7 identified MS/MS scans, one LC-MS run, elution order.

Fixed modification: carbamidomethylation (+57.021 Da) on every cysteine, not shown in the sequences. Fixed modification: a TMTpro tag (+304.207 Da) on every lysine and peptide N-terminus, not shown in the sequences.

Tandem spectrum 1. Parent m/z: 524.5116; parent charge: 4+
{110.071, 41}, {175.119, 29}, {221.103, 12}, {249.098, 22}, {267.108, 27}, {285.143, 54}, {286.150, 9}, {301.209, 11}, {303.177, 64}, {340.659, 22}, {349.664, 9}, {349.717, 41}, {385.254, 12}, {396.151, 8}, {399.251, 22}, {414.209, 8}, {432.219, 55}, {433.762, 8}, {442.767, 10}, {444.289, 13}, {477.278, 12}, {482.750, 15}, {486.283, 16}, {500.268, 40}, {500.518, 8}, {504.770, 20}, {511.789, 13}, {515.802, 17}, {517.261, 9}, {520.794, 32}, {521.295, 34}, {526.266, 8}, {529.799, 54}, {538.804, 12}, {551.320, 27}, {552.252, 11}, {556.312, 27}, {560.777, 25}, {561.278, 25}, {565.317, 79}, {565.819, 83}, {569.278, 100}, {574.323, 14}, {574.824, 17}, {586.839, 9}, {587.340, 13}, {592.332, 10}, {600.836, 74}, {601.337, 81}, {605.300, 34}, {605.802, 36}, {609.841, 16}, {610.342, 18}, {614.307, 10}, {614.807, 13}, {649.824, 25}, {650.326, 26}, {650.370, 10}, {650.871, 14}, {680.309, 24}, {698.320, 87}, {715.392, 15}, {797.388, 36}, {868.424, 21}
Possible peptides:
#1 RPAS[Phospho]VSSSAAVEHEQR 99%
Calculated mass: 2094.0180 Da; Bond coverage: 7 of 15
Labelled peaks:
y1: 175.12
y2: 303.18
y3: 432.22
y4: 569.28
y4++: 285.14
y5: 698.32
y5++: 349.66
y6: 797.39
y7: 868.42
b9++: 614.31
b10++: 649.82
y2-NH3: 286.15
y3-H2O: 414.21
y4-NH3: 552.25
y5-H2O: 680.31
y5-H2O++: 340.66
b4-H3PO4++: 349.72
b5-H3PO4++: 399.25
b6-H3PO4++: 442.77
b6-H2O++: 482.75
b7-H3PO4++: 486.28
b7-H2O++: 526.27
b8-H3PO4++: 529.80
b9-H3PO4++: 565.32
b9-H2O++: 605.30
b10-H3PO4++: 600.84
b11-H3PO4++: 650.37
int(EH-H2O): 249.10
int(EH): 267.11
int(EHE): 396.15
immonium H: 110.07
b9-H3PO4++ M+1: 565.82
b10-H3PO4++ M+1: 601.34
b9-H2O++ M+1: 605.80
b9++ M+1: 614.81
b10++ M+1: 650.33
b11-H3PO4++ M+1: 650.87

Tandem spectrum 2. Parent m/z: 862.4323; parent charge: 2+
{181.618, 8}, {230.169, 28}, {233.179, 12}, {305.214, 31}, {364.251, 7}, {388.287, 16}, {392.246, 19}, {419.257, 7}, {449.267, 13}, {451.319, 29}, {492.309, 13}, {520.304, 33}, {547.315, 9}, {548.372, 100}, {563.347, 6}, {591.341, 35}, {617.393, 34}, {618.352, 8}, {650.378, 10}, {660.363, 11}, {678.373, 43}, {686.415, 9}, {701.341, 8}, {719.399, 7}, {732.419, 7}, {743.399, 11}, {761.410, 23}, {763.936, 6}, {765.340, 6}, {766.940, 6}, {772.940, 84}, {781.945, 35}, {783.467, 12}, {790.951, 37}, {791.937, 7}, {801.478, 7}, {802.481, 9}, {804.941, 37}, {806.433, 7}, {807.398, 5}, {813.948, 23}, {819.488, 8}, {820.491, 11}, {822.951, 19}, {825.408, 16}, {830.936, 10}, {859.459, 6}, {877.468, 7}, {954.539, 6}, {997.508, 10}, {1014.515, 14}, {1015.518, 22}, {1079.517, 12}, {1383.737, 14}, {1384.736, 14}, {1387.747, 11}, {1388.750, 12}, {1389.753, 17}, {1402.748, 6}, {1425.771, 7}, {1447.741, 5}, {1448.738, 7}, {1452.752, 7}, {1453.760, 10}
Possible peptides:
#1 SGAASM[Oxidation]PSS[Phospho]PK 95%
Calculated mass: 1722.8509 Da; Bond coverage: 8 of 10
Labelled peaks:
y1: 451.32
y2: 548.37
b1: 392.25
b2: 449.27
b3: 520.30
b4: 591.34
b5: 678.37
b6: 825.41
y3-H3PO4: 617.39
y5-H3PO4: 801.48
b5-H2O: 660.36
b6-CH4SO: 761.41
b6-H2O: 807.40
a1: 364.25
a3: 492.31
a4: 563.35
a5: 650.38
tag ion: 305.21

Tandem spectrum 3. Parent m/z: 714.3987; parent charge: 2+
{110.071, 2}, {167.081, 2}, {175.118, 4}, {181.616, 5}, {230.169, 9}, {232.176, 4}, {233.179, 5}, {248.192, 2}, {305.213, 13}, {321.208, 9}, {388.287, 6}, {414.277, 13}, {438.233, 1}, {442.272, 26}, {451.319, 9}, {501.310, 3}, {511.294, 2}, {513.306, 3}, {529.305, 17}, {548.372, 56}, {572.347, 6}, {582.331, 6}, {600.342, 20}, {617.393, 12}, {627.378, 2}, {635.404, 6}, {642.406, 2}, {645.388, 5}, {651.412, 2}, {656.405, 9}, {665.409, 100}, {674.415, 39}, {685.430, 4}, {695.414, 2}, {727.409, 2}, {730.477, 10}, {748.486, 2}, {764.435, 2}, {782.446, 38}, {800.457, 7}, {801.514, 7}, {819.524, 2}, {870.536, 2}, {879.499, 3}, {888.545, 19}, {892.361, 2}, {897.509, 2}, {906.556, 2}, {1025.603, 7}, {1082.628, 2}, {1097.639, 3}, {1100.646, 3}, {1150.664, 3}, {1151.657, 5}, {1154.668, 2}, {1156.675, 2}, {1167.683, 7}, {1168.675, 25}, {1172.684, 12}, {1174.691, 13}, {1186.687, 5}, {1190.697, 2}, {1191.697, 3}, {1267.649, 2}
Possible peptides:
#1 HSAIS[Phospho]PK 98%
Calculated mass: 1426.7831 Da; Bond coverage: 5 of 6
Labelled peaks:
y1: 451.32
y2: 548.37
b1: 442.27
b2: 529.31
b3: 600.34
y3-H3PO4: 617.39
y4-H3PO4: 730.48
y5-H3PO4: 801.51
y6-H3PO4: 888.55
b2-H2O: 511.29
b3-H2O: 582.33
b4-H2O: 695.41
b5-H3PO4: 782.45
b6-H3PO4: 879.50
a1: 414.28
a2: 501.31
a3: 572.35
precursor-H3PO4++: 665.41
immonium H: 110.07
tag ion: 305.21

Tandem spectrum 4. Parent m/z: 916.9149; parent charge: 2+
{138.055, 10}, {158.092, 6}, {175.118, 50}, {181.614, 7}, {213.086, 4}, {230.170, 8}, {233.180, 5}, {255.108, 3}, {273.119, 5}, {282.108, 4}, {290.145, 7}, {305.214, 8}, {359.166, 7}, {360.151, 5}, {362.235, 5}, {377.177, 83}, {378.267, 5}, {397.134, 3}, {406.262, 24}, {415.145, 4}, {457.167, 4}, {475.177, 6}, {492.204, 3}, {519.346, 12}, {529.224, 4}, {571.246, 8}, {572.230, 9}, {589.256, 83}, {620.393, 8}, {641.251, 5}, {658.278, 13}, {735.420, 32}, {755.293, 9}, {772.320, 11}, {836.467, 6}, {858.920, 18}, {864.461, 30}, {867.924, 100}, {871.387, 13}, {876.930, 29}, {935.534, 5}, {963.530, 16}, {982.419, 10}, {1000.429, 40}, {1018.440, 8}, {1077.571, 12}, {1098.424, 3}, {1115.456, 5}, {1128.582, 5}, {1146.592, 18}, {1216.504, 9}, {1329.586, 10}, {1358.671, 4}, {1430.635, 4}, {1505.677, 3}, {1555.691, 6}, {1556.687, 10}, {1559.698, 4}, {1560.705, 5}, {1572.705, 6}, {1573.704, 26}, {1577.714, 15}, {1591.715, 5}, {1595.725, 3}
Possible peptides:
#1 TLTDEVNS[Phospho]PDSDR 99%
Calculated mass: 1831.8162 Da; Bond coverage: 12 of 12
Labelled peaks:
y1: 175.12
y2: 290.15
y3: 377.18
y4: 492.20
y5: 589.26
b1: 406.26
b2: 519.35
b3: 620.39
b4: 735.42
b5: 864.46
b6: 963.53
b7: 1077.57
y1-NH3: 158.09
y2-NH3: 273.12
y3-H2O: 359.17
y3-NH3: 360.15
y4-NH3: 475.18
y5-H2O: 571.25
y5-NH3: 572.23
y6-H3PO4: 658.28
y7-H3PO4: 772.32
y8-H3PO4: 871.39
y9-H3PO4: 1000.43
y10-H3PO4: 1115.46
y11-H3PO4: 1216.50
y12-H3PO4: 1329.59
b8-H3PO4: 1146.59
b10-H3PO4: 1358.67
a1: 378.27
a5: 836.47
a6: 935.53
precursor-H3PO4++: 867.92
int(PD): 213.09
int(PDSD): 415.15
tag ion: 305.21

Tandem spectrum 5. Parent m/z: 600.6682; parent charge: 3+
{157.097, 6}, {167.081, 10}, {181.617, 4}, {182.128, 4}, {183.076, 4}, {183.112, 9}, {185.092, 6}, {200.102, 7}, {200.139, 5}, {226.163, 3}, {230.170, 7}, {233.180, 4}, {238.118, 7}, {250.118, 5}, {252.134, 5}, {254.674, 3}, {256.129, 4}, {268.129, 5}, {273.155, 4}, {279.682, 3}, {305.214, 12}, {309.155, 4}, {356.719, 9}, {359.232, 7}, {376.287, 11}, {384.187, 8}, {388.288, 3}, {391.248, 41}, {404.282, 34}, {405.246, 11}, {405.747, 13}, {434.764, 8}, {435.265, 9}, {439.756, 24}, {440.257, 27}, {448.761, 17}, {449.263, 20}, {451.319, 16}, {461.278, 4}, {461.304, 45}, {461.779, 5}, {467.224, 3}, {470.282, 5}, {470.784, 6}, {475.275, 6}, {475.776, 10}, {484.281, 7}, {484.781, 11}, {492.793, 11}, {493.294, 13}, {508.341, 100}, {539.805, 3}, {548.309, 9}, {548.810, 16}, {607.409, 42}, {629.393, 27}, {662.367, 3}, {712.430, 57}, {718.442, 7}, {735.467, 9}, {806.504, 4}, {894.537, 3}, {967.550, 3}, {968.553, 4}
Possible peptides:
#1 VGPAT[Phospho]PSAQVGK 99%
Calculated mass: 1798.9839 Da; Bond coverage: 8 of 11
Labelled peaks:
y1: 451.32
y1++: 226.16
y2: 508.34
y2++: 254.67
y3: 607.41
y4: 735.47
y5: 806.50
b1: 404.28
b2: 461.30
b4: 629.39
y4-NH3: 718.44
b5-H3PO4: 712.43
b8-H3PO4: 967.55
a1: 376.29
int(VG): 157.10
int(PS-H2O): 167.08
int(PS): 185.09
int(AQ): 200.10
int(PSA-H2O): 238.12
int(PSA): 256.13
int(PSAQ): 384.19
tag ion: 305.21

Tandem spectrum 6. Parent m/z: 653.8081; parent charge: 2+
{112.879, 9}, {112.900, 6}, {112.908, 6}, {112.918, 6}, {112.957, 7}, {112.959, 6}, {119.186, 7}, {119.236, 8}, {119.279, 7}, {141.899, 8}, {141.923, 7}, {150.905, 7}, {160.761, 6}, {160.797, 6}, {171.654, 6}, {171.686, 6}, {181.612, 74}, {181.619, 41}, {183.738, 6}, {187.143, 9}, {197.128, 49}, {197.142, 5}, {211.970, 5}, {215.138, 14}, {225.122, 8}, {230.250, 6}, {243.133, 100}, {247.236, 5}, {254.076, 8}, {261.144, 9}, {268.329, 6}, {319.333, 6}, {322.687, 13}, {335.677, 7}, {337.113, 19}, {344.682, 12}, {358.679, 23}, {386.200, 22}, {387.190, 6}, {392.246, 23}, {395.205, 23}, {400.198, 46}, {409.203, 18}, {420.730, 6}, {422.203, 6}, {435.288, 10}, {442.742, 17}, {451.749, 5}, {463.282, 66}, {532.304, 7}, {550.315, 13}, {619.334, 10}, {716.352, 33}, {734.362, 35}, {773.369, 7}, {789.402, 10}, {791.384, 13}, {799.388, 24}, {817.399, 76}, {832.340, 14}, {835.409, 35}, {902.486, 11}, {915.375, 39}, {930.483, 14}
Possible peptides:
#1 SASS[Phospho]DTIEL 95%
Calculated mass: 1305.6026 Da; Bond coverage: 5 of 8
Labelled peaks:
y2: 261.14
y8: 915.38
b1: 392.25
b2: 463.28
b3: 550.32
b5: 832.34
y2-H2O: 243.13
y8-H3PO4: 817.40
b3-H2O: 532.30
b4-H3PO4: 619.33
b5-H3PO4: 734.36
b6-H3PO4: 835.41
a2: 435.29

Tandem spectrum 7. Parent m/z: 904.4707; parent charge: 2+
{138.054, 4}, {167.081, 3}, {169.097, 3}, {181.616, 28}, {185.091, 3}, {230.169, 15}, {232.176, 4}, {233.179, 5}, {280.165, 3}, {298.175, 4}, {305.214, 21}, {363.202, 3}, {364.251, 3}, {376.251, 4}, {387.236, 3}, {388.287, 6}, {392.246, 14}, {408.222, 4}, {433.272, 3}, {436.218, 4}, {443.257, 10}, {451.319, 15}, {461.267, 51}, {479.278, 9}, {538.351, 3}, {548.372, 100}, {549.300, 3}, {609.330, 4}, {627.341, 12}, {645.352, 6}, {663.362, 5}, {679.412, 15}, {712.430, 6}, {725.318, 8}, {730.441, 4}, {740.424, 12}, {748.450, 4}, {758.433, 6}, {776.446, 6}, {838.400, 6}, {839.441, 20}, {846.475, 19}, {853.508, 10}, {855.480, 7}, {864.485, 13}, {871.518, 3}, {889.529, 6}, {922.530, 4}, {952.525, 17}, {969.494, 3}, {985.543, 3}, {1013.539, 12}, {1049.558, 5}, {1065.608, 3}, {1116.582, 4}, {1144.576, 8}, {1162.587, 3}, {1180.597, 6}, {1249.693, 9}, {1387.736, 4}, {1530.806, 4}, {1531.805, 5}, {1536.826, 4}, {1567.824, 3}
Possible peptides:
#1 SS[Phospho]PSIICMPK 98%
Calculated mass: 1806.9270 Da; Bond coverage: 8 of 9
Labelled peaks:
y1: 451.32
y2: 548.37
y3: 679.41
y4: 839.44
y5: 952.53
y6: 1065.61
y8: 1249.69
b1: 392.25
b6: 969.49
b2-H3PO4: 461.27
b4-H3PO4: 645.35
b4-H2O: 725.32
b5-H3PO4: 758.43
b5-H2O: 838.40
b6-H3PO4: 871.52
b8-H3PO4: 1162.59
a1: 364.25
precursor-H3PO4++: 855.48
int(PS-H2O): 167.08
int(PS): 185.09
int(PSI-H2O): 280.17
int(PSI): 298.18
tag ion: 305.21

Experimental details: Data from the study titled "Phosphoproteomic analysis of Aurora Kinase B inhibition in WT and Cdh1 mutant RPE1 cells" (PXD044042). The sample was prepared from Homo sapiens. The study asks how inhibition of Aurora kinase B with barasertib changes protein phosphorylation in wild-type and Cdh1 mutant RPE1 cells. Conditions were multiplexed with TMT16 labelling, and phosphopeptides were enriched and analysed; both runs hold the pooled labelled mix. Conditions of this sample: strain: RPE1; material: cells; tmt mix: wild type and Cdh1 mutant, barasertib and untreated. Cleaved with trypsin. Spectra were acquired by HCD fragmentation; the instrument was Orbitrap Eclipse.